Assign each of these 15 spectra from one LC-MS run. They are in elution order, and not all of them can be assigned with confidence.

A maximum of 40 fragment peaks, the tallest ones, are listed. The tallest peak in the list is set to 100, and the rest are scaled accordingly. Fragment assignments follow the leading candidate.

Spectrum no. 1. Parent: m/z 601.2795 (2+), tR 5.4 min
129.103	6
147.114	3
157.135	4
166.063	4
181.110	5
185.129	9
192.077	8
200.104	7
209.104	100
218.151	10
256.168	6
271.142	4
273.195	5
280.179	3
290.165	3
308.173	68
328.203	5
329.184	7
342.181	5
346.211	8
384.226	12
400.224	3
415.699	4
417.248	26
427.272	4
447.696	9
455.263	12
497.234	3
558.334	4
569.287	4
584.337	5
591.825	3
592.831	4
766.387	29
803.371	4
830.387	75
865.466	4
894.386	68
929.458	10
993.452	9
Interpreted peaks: 894.386 (y7) | 447.696 (y7^2) | 993.452 (y8) | 497.234 (y8^2) | 209.104 (b2) | 308.173 (b3) | 830.387 (y7-CH4SO) | 415.699 (y7-CH4SO^2) | 929.458 (y8-CH4SO) | 290.165 (b3-H2O) | 181.110 (a2) | 280.179 (a3) | 200.104 (int. QA)
Hits:
  AHVPQAEM(+15.99)M(+15.99)R | about even, 60%

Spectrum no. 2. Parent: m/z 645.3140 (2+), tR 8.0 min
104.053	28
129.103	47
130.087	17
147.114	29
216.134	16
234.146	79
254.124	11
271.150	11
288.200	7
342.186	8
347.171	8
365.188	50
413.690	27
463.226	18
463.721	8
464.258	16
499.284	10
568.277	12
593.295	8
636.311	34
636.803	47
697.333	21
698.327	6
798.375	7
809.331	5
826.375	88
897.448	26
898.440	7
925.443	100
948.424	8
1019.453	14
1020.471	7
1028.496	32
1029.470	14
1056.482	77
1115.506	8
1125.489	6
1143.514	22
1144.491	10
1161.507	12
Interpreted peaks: 147.114 (y1) | 234.146 (y2) | 365.188 (y3) | 464.258 (y4) | 593.295 (y5) | 948.424 (y8) | 1019.453 (y9) | 271.150 (b2) | 342.186 (b3) | 568.277 (b5) | 697.333 (b6) | 826.375 (b7) | 413.690 (b7^2) | 925.443 (b8) | 463.226 (b8^2) | 1056.482 (b9) | 1143.514 (b10) | 129.103 (y1-H2O) | 130.087 (y1-NH3) | 216.134 (y2-H2O) | 347.171 (y3-H2O) | 254.124 (b2-NH3) | 809.331 (b7-NH3) | 1125.489 (b10-H2O) | 798.375 (a7) | 897.448 (a8) | 636.311 (parent-H2O^2) | 636.803 (parent-NH3^2) | 104.053 (M immonium)
Hits:
  NRAPEEEVMSK | almost certain, 99%
Theoretical neutral mass: 1288.6082 Da | Backbone bonds with an ion: 8 of 10 | Protein match: Sulfur carrier protein FdhD (fdhD, A0A8S0W2J8) | Position in protein: 87-97

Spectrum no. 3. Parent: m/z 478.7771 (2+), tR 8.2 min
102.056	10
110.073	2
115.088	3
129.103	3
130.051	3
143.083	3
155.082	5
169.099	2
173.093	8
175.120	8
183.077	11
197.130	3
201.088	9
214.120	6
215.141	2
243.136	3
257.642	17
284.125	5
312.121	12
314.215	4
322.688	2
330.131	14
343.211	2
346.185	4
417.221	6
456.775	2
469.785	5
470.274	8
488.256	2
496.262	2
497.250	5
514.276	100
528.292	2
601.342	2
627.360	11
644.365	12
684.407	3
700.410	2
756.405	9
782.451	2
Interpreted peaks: 644.365 (y6) | 322.688 (y6^2) | 143.083 (b2) | 214.120 (b3) | 129.103 (y1-H2O) | 115.088 (a2) | 102.056 (E immonium)
Hits:
  AAAVPVATEK | highly likely, 90%
Theoretical neutral mass: 955.5338 Da | Backbone bonds with an ion: 3 of 9 | Protein match: Efflux transporter, RND family, MFP subunit (DEACI_0234, A0A8S0W1N3) | Position in protein: 72-81
Apparently also in the isolation window: EAELPAGNR/2 at m/z 478.75, with 175.120 (y1) | 201.088 (b2) | 330.131 (b3) | 346.185 (y3) | 417.221 (y4) | 514.276 (y5) | 627.360 (y6) | 756.405 (y7)

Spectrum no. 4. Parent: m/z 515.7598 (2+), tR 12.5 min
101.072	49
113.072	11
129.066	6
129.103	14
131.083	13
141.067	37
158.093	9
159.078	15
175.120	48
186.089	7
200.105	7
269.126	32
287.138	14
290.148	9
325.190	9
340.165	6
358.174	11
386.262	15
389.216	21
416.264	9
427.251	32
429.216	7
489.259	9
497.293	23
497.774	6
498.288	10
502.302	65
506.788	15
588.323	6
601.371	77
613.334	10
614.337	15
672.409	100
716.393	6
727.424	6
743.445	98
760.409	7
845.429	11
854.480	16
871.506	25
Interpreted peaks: 175.120 (y1) | 489.259 (y3) | 588.323 (y4) | 716.393 (y5) | 845.429 (y6) | 186.089 (b2) | 158.093 (a2) | 287.138 (a3) | 101.072 (Q immonium)
Hits:
  GQEQVWQR | highly likely, 90%
Theoretical neutral mass: 1029.4992 Da | Backbone bonds with an ion: 5 of 7 | Protein match: DNA helicase RecQ (DEACI_1288, A0A8S0Y2C7) | Position in protein: 499-506
Apparently also in the isolation window: GTQAAVLVDR/2 at m/z 515.29, with 159.078 (b2) | 290.148 (y2) | 358.174 (b4) | 389.216 (y3) | 502.302 (y4) | 601.371 (y5) | 672.409 (y6) | 743.445 (y7) | 871.506 (y8)

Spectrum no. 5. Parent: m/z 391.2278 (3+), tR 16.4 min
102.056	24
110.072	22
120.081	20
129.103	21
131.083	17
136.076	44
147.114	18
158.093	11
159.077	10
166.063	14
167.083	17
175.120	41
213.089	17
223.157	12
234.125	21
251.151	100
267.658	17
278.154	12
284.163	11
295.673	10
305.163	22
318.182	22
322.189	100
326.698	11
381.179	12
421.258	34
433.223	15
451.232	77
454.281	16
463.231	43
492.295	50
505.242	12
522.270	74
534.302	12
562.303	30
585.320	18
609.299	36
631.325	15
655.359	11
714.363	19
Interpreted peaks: 175.120 (y1) | 322.189 (y2) | 421.258 (y3) | 492.295 (y4) | 655.359 (y5) | 129.103 (b2^2) | 158.093 (y1-NH3) | 305.163 (y2-NH3) | 318.182 (int. AVF) | 120.081 (F immonium) | 136.076 (Y immonium)
Hits:
  KKPYYAVFR | almost certain, 99%
Theoretical neutral mass: 1170.6550 Da | Backbone bonds with an ion: 6 of 8 | Protein match: D21 class N6 adenine-specific DNA methyltransferase signature (DEACI_1510, A0A8S0XW80) | Position in protein: 594-602
Apparently also in the isolation window: LHPDVSAEFR/3 at m/z 390.87, with 251.151 (b2) | 451.232 (y3) | 463.231 (b4) | 522.270 (y4) | 562.303 (b5) | 609.299 (y5)

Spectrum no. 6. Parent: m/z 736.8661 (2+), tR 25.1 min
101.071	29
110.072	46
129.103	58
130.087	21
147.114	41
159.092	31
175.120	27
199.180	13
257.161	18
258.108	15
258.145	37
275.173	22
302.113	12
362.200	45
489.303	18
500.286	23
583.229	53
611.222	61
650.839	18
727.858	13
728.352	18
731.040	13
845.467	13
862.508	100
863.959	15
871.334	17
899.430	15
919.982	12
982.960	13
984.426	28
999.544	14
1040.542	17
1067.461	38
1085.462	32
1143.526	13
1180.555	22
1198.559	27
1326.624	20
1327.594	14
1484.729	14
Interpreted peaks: 147.114 (y1) | 275.173 (y2) | 489.303 (y4) | 862.508 (y7) | 500.286 (y8^2) | 650.839 (y10^2) | 611.222 (b5) | 871.334 (b7) | 984.426 (b8) | 1085.462 (b9) | 1198.559 (b10) | 1326.624 (b11) | 129.103 (y1-H2O) | 130.087 (y1-NH3) | 257.161 (y2-H2O) | 258.145 (y2-NH3) | 845.467 (y7-NH3) | 1067.461 (b9-H2O) | 1180.555 (b10-H2O) | 583.229 (a5) | 727.858 (parent-H2O^2) | 728.352 (parent-NH3^2) | 302.113 (int. DW) | 101.071 (Q immonium) | 110.072 (H immonium) | 159.092 (W immonium)
Hits:
  GDWDHPYLTLQK | almost certain, 99%
Theoretical neutral mass: 1471.7096 Da | Backbone bonds with an ion: 8 of 11 | Protein match: Isoleucine--tRNA ligase (ileS, A0A8S0W560) | Position in protein: 147-158

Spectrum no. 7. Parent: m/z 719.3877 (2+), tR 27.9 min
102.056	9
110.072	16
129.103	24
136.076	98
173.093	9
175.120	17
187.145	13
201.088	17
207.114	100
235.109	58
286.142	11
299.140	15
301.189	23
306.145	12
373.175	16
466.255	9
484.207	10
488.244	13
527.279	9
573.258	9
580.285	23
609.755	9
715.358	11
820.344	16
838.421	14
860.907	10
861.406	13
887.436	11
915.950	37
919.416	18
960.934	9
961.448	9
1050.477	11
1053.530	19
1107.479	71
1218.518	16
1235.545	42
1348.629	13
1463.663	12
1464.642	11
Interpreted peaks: 838.421 (y7) | 1053.530 (y9) | 129.103 (y1-H2O) | 187.145 (a2)
Hits:
  TLGLSQTFDTLNK | about even, 60%

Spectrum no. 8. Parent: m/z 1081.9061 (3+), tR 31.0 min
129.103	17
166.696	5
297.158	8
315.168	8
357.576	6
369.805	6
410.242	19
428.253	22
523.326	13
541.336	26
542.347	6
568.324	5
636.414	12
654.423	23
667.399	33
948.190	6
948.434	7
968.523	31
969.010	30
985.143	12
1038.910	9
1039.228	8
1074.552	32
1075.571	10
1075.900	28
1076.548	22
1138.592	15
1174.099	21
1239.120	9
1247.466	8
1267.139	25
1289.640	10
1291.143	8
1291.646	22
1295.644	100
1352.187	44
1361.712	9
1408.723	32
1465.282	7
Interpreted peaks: 568.324 (y5) | 667.399 (y6) | 968.523 (y17^2) | 1074.552 (y19^2) | 1138.592 (y21^2) | 1174.099 (y22^2) | 1267.139 (y24^2) | 1295.644 (y25^2) | 1352.187 (y26^2) | 1408.723 (y27^2) | 1465.282 (y28^2) | 315.168 (b3) | 428.253 (b4) | 541.336 (b5) | 654.423 (b6) | 297.158 (b3-H2O) | 410.242 (b4-H2O) | 523.326 (b5-H2O) | 636.414 (b6-H2O) | 1291.646 (b14-NH3) | 1075.900 (parent-H2O^3)
Hits:
  EGKLLLGGEAGAPDGYYVRPTIFGDVPPQAR | highly likely, 90%
Theoretical neutral mass: 3242.6724 Da | Backbone bonds with an ion: 11 of 30 | Protein match: L-glutamate gamma-semialdehyde dehydrogenase (DEACI_1914, A0A8S0X513) | Position in protein: 380-410

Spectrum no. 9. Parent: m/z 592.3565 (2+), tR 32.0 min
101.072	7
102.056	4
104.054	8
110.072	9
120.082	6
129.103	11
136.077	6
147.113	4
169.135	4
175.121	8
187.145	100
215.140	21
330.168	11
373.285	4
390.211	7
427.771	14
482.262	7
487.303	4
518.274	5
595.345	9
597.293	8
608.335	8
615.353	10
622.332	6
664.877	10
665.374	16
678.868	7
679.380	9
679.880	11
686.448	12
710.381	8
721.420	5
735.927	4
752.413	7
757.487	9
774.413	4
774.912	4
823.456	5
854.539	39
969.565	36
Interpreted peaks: 147.113 (y1) | 373.285 (y3) | 686.448 (y6) | 757.487 (y7) | 854.539 (y8) | 427.771 (y8^2) | 969.565 (y9) | 215.140 (b2) | 330.168 (b3) | 129.103 (y1-H2O) | 187.145 (a2) | 482.262 (int. PAALE) | 595.345 (int. PAALEL) | 102.056 (E immonium)
Hits:
  TIDPAALELLK | almost certain, 99%
Theoretical neutral mass: 1182.6860 Da | Backbone bonds with an ion: 6 of 10 | Protein match: Carbon monoxide dehydrogenase (DEACI_1092, A0A8S0W798) | Position in protein: 6-16

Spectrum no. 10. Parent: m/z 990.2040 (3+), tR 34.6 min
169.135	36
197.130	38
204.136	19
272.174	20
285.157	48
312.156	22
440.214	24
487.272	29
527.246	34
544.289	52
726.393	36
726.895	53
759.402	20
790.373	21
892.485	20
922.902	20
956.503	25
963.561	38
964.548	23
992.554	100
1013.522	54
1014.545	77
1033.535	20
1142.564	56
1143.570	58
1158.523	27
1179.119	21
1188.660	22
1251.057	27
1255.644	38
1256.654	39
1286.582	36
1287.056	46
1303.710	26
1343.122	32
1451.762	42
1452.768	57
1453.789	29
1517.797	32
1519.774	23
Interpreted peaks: 204.136 (y2) | 487.272 (y4) | 544.289 (y5) | 956.503 (y9) | 1013.522 (y10) | 1142.564 (y11) | 1255.644 (y12) | 1451.762 (y14) | 726.393 (y14^2) | 892.485 (b8) | 1517.797 (b14) | 759.402 (b14^2) | 1256.654 (y24-H2O^2) | 285.157 (int. GNL) | 312.156 (int. PVD) | 440.214 (int. PVDQ) | 527.246 (int. PVDQS) | 726.895 (y14^2+i) | 1143.570 (y11+i) | 1452.768 (y14+i)
Hits:
  ANPRPLWGVPVDQSPVIEGGNLQGPWGK | highly likely, 90%
Theoretical neutral mass: 2967.5355 Da | Backbone bonds with an ion: 9 of 27 | Protein match: Beta-galactosidase/beta-glucuronidase (DEACI_0217, A0A8S0Y4G2) | Position in protein: 447-474

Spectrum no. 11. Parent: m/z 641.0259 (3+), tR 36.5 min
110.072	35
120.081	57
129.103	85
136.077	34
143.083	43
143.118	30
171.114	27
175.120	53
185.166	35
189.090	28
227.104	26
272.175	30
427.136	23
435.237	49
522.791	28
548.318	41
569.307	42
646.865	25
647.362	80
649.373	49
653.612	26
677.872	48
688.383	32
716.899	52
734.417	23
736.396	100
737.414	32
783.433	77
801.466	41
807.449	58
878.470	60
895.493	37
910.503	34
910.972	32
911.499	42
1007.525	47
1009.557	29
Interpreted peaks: 175.120 (y1) | 272.175 (y2) | 435.237 (y3) | 548.318 (y4) | 649.373 (y5) | 736.396 (y6) | 807.449 (y7) | 878.470 (y8) | 1007.525 (y9) | 688.383 (b7) | 801.466 (b8) | 143.083 (int. AA) | 143.118 (int. IG-CO) | 171.114 (int. IG) | 189.090 (int. ST) | 120.081 (F immonium) | 136.077 (Y immonium)
Hits:
  FKNGAIGLIEAASTIYPR | almost certain, 98%
Theoretical neutral mass: 1920.0469 Da | Backbone bonds with an ion: 11 of 17 | Protein match: Myo-inositol 2-dehydrogenase (DEACI_0262, A0A8S0XAA5) | Position in protein: 227-244

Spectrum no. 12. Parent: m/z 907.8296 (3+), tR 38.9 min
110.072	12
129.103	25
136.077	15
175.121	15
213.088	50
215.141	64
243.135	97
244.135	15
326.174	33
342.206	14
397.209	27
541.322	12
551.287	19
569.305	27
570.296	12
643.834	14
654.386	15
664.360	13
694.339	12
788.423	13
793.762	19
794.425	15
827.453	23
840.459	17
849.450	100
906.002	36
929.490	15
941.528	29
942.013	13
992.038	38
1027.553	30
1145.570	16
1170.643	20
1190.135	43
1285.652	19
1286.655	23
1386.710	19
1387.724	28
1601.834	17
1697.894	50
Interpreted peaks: 175.121 (y1) | 1286.655 (y13) | 643.834 (y13^2) | 941.528 (y19^2) | 243.135 (b2) | 342.206 (b3) | 840.459 (b8) | 215.141 (a2)
Hits:
  ELVELAGQRLTAPGIGGEVGATLEGQR | about even, 45%

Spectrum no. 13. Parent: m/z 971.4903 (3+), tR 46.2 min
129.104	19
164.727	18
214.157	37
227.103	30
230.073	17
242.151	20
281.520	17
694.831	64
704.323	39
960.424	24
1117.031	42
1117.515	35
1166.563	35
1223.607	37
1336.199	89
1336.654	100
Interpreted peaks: 694.831 (y11^2) | 960.424 (y16^2) | 1117.031 (y19^2) | 1166.563 (y20^2) | 242.151 (b2) | 214.157 (a2)
Hits:
  QLPEIVSLLAEESDPELREMAEEER | about even, 60%

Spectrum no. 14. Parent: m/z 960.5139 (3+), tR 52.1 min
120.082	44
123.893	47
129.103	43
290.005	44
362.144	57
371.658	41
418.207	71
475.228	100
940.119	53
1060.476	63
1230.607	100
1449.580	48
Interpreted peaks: 418.207 (y4) | 1060.476 (y10) | 1230.607 (y12) | 362.144 (b3) | 475.228 (b4)
Hits:
  TMEILPIGPVVLVDTAGLDDEGILGGER | about even, 60%

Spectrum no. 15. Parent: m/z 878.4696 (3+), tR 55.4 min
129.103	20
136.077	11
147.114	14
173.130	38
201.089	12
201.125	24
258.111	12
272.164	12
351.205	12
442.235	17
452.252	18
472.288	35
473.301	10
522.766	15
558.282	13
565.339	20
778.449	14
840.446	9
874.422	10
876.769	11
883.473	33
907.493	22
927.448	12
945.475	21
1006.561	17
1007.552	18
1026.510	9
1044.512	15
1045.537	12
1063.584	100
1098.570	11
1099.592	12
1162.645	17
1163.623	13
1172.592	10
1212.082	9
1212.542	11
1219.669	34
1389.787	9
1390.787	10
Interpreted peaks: 147.114 (y1) | 351.205 (y3) | 452.252 (y4) | 565.339 (y5) | 778.449 (y7) | 907.493 (y8) | 1006.561 (y9) | 1063.584 (y10) | 1162.645 (y11) | 1219.669 (y12) | 1389.787 (y14) | 201.125 (b2) | 272.164 (b3) | 874.422 (b9) | 1044.512 (b11) | 129.103 (y1-H2O) | 1172.592 (y24-H2O^2) | 442.235 (b5-H2O) | 927.448 (b10-H2O) | 1026.510 (b11-H2O) | 173.130 (a2) | 201.089 (int. AE) | 258.111 (int. ADA) | 1390.787 (y14+i)
Hits:
  TVASTDLADAVAEGLGVGVENVLTGFK | almost certain, 99%
Theoretical neutral mass: 2632.3596 Da | Backbone bonds with an ion: 15 of 26 | Protein match: Phosphoglucomutase (DEACI_2489, A0A8S0X5N7) | Position in protein: 356-382

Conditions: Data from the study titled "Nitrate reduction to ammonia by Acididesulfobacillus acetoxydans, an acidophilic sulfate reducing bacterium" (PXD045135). Sample source (organism): Acididesulfobacillus acetoxydans. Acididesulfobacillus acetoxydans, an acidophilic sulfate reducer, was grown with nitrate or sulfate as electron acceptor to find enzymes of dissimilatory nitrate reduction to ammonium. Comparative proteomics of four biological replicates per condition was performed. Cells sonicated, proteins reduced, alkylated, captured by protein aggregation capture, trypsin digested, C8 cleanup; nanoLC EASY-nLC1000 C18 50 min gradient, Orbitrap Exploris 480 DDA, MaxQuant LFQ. Sample conditions: strain: DSM 29876; material: cells; medium: anoxic basal medium with glycerol and yeast extract; time: mid-exponential phase; treatment: nitrate as electron acceptor (20 mM nitrate). Proteolytic enzyme: trypsin. Instrument used: Orbitrap Exploris 480. Fragmentation used: HCD.